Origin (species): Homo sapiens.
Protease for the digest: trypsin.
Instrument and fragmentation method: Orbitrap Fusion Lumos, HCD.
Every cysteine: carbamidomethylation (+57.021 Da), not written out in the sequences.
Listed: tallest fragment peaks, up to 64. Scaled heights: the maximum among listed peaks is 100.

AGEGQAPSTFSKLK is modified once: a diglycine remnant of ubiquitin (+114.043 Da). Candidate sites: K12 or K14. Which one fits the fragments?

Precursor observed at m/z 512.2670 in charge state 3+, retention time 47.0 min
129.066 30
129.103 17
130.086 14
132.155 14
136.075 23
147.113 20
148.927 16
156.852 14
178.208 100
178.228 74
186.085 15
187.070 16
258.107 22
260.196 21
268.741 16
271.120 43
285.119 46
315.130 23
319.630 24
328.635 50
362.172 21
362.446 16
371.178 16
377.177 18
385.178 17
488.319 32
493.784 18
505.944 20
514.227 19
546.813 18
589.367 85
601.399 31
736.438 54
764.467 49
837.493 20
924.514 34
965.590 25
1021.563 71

The assignment to K12 agrees with y1 at 147.113 and y2 at 260.196, while the assignment to K14 does not. The site is K12, and the peptide is written AGEGQAPSTFSK[+114.0429]LK.

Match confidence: high, 99%
Peak labels:
b2	129.066
y1-H2O	129.103
y1-NH3	130.086
y1	147.113
b3	258.107
y2	260.196
b4	315.130
b6	514.227
y9 2+	546.813
y4	589.367
y5	736.438
y6	837.493
y7	924.514
y8	1021.563